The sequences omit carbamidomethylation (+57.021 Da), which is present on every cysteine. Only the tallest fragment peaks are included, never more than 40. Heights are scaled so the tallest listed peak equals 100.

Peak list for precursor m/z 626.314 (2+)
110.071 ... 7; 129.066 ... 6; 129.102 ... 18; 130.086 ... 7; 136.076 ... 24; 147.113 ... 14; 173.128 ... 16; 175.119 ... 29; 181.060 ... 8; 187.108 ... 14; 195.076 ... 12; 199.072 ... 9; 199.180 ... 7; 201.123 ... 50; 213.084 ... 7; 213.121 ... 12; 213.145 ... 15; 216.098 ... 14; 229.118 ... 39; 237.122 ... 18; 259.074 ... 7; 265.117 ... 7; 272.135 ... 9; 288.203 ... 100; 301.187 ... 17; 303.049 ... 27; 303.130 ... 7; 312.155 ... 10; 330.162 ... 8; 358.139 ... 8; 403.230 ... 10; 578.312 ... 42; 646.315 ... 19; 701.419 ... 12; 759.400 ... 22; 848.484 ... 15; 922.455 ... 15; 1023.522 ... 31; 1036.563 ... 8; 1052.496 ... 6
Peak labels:
ion	m/z
y1 +R	175.119
y2 +L	288.203
y3 +N(deam)	403.230
y5 +NE	646.315
y6 +L	759.400
y7 +Y	922.455
b2 +VE	229.118
b3 +T	330.162
b3-H2O	312.155
a2	201.123
int(TY-CO)	237.122
int(TY)	265.117
immonium Y	136.076
Proposed peptide: VETYLNEN(deam)LR [0.99]
Modifications: deamidation on N8
Formula: C54H86N14O20
Monoisotopic mass: 1250.6143 Da
Bonds covered: 7 of 9
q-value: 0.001
Source protein: Structural maintenance of chromosomes protein 3 (SMC3, Q9UQE7)
Protein positions: 828-837
Precursor neutral mass: 1250.613 Da

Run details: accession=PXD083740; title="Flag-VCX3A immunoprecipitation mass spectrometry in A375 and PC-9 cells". The sample material stems from Homo sapiens. Conditions of this sample: material: nuclear extract; genotype: doxycycline-inducible 3xFlag-VCX3A; extract: anti-Flag immunoprecipitate. Digestion enzyme: trypsin. Acquisition: HCD on Q Exactive HF.